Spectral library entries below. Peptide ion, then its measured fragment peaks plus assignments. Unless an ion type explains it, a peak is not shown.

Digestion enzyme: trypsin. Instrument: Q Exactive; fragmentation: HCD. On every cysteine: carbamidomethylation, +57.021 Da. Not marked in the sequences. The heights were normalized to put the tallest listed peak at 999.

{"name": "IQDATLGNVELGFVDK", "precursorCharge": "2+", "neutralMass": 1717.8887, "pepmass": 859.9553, "peakList": [[120.0809, 234, "Imm-F"], [129.1024, 372, "y1-18"], [130.0862, 178, "y1-17"], [147.1127, 297, "y1"], [214.1539, 135, "a2"], [225.1230, 331, "b2-17"], [242.1494, 827, "b2"], [244.0913, 540, "QD internal"], [262.1392, 380, "y2"], [270.1086, 238, "DAT-18 internal"], [288.1172, 219, "DAT internal"], [315.1303, 204, "QDA internal"], [357.1755, 689, "b3"], [361.2082, 321, "y3"], [416.1745, 140, "QDAT internal"], [508.2783, 179, "y4"], [511.2493, 244, "b5-18"], [565.2962, 690, "y5"], [678.3792, 646, "y6"], [807.4198, 468, "y7"], [906.4865, 241, "y8"], [1020.5242, 224, "y9"], [1077.5552, 999, "y10"], [1190.6377, 432, "y11"], [1291.6776, 394, "y12"], [1477.7284, 307, "y14"]]}
Confidence: secure

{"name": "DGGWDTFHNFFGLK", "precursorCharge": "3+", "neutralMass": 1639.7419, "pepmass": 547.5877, "peakList": [[110.0715, 323, "Imm-H"], [120.0806, 559, "Imm-F"], [129.1021, 371, "y1-18"], [130.0862, 316, "y1-17"], [145.0603, 311, "a2"], [147.1124, 400, "y1"], [159.0913, 999, "Imm-W"], [173.0553, 527, "b2"], [216.1130, 134, "GW-28 internal"], [230.0770, 121, "b3"], [244.1078, 151, "GW internal"], [260.1974, 86, "y2"], [317.2174, 182, "y3"], [431.7319, 306, "y7(2+)"], [464.2844, 130, "y4"], [505.2655, 88, "y8(2+)"], [555.7841, 102, "y9(2+)"], [611.3563, 80, "y5"], [613.3047, 291, "y10(2+)"], [697.8248, 72, "y11-17(2+)"], [725.3940, 275, "y6"], [862.4529, 253, "y7"], [1009.5137, 102, "y8"]]}
Confidence: secure